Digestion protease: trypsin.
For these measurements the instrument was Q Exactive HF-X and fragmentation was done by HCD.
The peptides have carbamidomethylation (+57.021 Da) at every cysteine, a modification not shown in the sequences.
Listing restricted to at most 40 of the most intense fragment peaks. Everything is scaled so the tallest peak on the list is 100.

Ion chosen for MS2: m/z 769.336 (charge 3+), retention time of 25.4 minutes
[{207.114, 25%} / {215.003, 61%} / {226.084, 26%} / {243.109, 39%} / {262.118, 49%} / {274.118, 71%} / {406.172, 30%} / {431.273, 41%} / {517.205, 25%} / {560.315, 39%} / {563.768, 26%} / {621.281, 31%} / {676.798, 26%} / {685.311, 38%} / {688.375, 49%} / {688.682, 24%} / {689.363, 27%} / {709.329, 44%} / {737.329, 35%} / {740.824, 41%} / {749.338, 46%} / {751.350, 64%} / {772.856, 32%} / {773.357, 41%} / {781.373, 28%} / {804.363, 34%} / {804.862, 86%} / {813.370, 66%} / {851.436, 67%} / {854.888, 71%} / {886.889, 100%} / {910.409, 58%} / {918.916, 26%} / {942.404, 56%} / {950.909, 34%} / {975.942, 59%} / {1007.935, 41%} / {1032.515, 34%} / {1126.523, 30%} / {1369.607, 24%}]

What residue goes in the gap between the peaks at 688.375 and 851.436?
Gap 163.061: tyrosine (Y), residue mass 163.063.

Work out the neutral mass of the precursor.
The calculation (m/z − 1.00728) × 3 returns 2304.986 Da.

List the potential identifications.
GSFNQM[Oxidation]QQQDM[Oxidation]QYQEQRK, 0.99

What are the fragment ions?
{"243.11": "internal NQ", "262.12": "internal FN", "274.12": "b3-18", "406.17": "b4", "431.27": "y3", "517.21": "b5-17", "560.32": "y4", "563.77": "y8^2+", "621.28": "y9^2+", "676.80": "y10-17^2+", "685.31": "y10^2+", "688.38": "y5", "740.82": "y11-17^2+", "749.34": "y11^2+", "781.37": "y12-64^2+", "804.36": "y12-18^2+", "804.86": "y12-17^2+", "813.37": "y12^2+", "851.44": "y6", "854.89": "y13-64^2+", "886.89": "y13^2+", "918.92": "y14-64^2+", "942.40": "y14-17^2+", "950.91": "y14^2+", "975.94": "y15-64^2+", "1007.94": "y15^2+", "1126.52": "y8", "1369.61": "y10"}